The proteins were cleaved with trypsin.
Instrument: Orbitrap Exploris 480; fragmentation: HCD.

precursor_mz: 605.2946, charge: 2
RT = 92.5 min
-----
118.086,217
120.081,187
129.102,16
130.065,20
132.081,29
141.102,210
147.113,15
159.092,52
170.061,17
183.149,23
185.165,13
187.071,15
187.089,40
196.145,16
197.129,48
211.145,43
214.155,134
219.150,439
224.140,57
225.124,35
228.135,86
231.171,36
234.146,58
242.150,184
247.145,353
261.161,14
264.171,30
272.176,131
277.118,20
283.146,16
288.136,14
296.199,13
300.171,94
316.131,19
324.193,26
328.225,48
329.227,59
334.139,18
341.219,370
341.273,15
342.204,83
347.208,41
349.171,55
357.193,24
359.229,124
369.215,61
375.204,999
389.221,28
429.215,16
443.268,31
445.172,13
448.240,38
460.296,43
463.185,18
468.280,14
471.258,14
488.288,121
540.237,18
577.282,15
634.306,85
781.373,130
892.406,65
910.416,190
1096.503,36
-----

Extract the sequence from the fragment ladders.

A neutral mass of 1208.575 Da follows from the precursor at m/z 605.2946 with charge 2+.

Start at 19.018 (water plus a proton) and follow the y series from the C-terminus:
y1 147.113: +128.095 = K
y2 234.146: +87.033 = S
y3 349.171: +115.025 = D
y4 448.240: +99.069 = V
y5 577.282: +129.042 = E
y6 634.306: +57.024 = G
y7 781.373: +147.067 = F
y8 910.416: +129.043 = E
y9 1096.503: +186.087 = W
Spacing between the final y ion and MH+: 113.08 = L/I

The b-ion series, read from the N-terminus, with a start of 1.007 (one proton):
b2 300.171: +299.164 = a gap that fits L/I + W (order open)
b3 429.215: +129.044 = E

For the matched peptide, LWEFGEVDSK, the calculated mass is 1208.571 Da. Telling L from I takes more than these masses.

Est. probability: 0.99
Assigned peaks: 120.081 -> Imm-F, 129.102 -> y1-H2O, 147.113 -> y1, 159.092 -> Imm-W, 234.146 -> y2, 272.176 -> a2, 300.171 -> b2, 316.131 -> int(EFG-H2O), 334.139 -> int(EFG), 349.171 -> y3, 429.215 -> b3, 448.240 -> y4, 463.185 -> int(EFGE), 540.237 -> y9-NH3++, 577.282 -> y5, 634.306 -> y6, 781.373 -> y7, 892.406 -> y8-H2O, 910.416 -> y8, 1096.503 -> y9